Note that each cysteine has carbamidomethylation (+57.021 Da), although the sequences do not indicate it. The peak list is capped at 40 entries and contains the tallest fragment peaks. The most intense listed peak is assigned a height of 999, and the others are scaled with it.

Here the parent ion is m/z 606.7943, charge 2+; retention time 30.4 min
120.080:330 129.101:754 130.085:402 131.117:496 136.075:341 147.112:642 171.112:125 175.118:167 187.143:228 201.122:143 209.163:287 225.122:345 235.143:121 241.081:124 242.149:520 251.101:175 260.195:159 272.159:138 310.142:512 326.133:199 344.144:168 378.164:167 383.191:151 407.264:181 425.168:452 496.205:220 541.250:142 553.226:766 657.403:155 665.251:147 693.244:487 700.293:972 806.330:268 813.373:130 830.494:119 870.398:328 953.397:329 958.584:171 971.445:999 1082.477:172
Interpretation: IQTGIFGADM(+31.99)K (0.90)
Monoisotopic mass: 1211.5856 Da | Precursor error: -9.5 ppm | Intensity explained: 64% | Species: Flavobacterium johnsoniae | Residues the ladder does not order: I1-Q2
Fragment assignments: y1 at 147.112 | y2 at 310.142 | y3 at 425.168 | y4 at 496.205 | y5 at 553.226 | y6 at 700.293 | y7 at 813.373 | y8 at 870.398 | y9 at 971.445 | b2 at 242.149 | y1-H2O at 129.101 | y1-NH3 at 130.085 | y10-NH3 at 1082.477 | y10-H2O++ at 541.250 | b2-NH3 at 225.122 | b4-NH3 at 383.191 | internal GI at 171.112 | internal TGI at 272.159 | imm. F at 120.080

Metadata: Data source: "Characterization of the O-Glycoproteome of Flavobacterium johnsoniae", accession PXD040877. Sampled organism(s): Flavobacterium johnsoniae UW101. Conditions of this sample: strain: UW101; material: soluble fraction; extract: SDS-PAGE gel bands, trypsin digest. Cleavage enzyme: trypsin. Tandem mass spectra were obtained on Orbitrap Fusion Lumos.